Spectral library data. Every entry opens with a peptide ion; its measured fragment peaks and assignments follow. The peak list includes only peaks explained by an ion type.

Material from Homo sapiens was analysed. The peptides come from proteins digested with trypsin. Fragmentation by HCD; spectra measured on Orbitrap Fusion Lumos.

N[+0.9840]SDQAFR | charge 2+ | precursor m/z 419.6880
{120.0811, 167}(imm F) {158.0929, 95}(y1-17)
{175.0720, 918}(a2) {175.1195, 606}(y1)
{185.0564, 360}(b2-18) {191.1186, 40}(int(AF-28))
{203.0671, 347}(b2) {219.1137, 34}(int(AF))
{244.0939, 141}(int(DQ)) {300.0840, 197}(b3-18)
{305.1623, 147}(y2-17) {310.1467, 42}(y5-17(2+))
{315.1315, 65}(int(DQA)) {318.0948, 50}(b3)
{322.1890, 534}(y2) {376.1998, 63}(y3-17)
{393.2266, 861}(y3) {503.2755, 86}(y4-18)
{504.2598, 536}(y4-17) {521.2861, 903}(y4)
{618.3032, 47}(y5-18) {619.2883, 124}(y5-17)
{636.3141, 1000}(y5) {705.3358, 46}(y6-18)
{723.3472, 87}(y6)
Confidence in the match: 0.99